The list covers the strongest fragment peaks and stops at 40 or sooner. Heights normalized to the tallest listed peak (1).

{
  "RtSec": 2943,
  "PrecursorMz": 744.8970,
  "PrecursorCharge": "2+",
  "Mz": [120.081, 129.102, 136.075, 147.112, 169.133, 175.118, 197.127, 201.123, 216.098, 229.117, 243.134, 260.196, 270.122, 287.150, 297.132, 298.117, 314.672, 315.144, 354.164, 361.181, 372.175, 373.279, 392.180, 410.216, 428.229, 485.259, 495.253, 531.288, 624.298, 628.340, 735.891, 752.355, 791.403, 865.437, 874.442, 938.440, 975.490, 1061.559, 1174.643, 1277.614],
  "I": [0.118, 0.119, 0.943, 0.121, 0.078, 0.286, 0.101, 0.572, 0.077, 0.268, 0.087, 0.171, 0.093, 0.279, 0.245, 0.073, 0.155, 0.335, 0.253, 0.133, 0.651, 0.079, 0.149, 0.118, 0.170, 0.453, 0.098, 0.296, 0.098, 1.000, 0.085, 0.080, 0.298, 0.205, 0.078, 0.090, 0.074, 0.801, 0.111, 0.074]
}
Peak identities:
* 147.112 = y1 +K
* 495.253 = y4 +FSN
* 624.298 = y5 +E
* 752.355 = y6 +Q
* 865.437 = y7 +L
* 1061.559 = y9 +PV
* 531.288 = y9++
* 1174.643 = y10 +I
* 315.144 = b2 +QW
* 428.229 = b3 +I
* 129.102 = y1-H2O
* 297.132 = b2-H2O
* 298.117 = b2-NH3
* 410.216 = b3-H2O
* 287.150 = a2
* 735.891 = precursor-H2O++
* 120.081 = imm F
Match: QWIPVLQEFSNK (confidence 99%)
Formula: C70H105N17O19; Calculated mass: 1487.7773 Da; Explained intensity: 35%; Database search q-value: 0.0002; Protein: Integrin alpha FG-GAP repeat containing 1 (ITFG1, A0A8C0N6C9); Residues: 300-311; Precursor neutral mass: 1487.779 Da; Stretches of unproven order: Q1-W2, P4-V5, F9-N11
Likely also present: DLYANNVLSGGTTMYPGIADR/3 at m/z 743.36, with y1 175.118, b2 229.117, y3 361.181, b3 392.180, y6 628.340, y7 791.403

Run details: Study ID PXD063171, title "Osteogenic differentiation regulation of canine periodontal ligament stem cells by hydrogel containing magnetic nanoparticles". The origin of the sample is Canis lupus lupus. Conditions of this sample: material: periodontal ligament stem cells. Proteolysis: trypsin. The experiment used Q Exactive as its mass spectrometer.